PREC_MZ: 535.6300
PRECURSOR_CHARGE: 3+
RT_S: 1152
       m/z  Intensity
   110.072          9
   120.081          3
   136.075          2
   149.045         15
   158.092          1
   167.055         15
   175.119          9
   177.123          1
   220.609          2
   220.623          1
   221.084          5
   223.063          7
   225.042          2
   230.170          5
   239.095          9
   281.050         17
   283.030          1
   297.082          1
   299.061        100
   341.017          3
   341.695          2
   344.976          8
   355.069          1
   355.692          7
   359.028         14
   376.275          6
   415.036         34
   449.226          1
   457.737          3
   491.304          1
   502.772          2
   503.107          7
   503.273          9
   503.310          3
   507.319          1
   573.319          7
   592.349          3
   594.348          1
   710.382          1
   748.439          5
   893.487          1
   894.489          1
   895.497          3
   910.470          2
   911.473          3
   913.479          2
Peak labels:
376.275 y1 +K[TMT6plex]
491.304 y2 +D
592.349 y3 +T
748.439 y5 +GV
573.319 b4
710.382 b5 +H
355.692 b5 2+
457.737 b7 2+ +FG
449.226 b7-NH3 2+
110.072 imm(H)
120.081 imm(F)
230.170 intact tag
Best candidate: [TMT6plex]-GTANHFGVTDK[TMT6plex]
Match probability: 90%
Modifications: a TMT 6/10/11-plex tag on the N-terminus and a TMT 6/10/11-plex tag on K11
Mass error: -2.6 ppm
Matched intensity: 15%
Bond coverage: 7 of 10
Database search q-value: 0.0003
From protein: Pyridoxal phosphate-dependent aminotransferase family protein (DQK91_13205, A0A6P1ZG08)
Order not fixed by the main ion series: G1-N4

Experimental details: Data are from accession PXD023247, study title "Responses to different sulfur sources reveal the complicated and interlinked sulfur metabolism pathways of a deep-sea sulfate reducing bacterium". The sample was obtained from Oceanidesulfovibrio marinus. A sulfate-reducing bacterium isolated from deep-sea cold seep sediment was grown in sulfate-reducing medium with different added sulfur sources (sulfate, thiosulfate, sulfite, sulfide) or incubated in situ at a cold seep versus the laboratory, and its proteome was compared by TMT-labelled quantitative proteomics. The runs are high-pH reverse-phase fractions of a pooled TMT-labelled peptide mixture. The digesting enzyme was trypsin. Measured on Q Exactive Plus (HCD).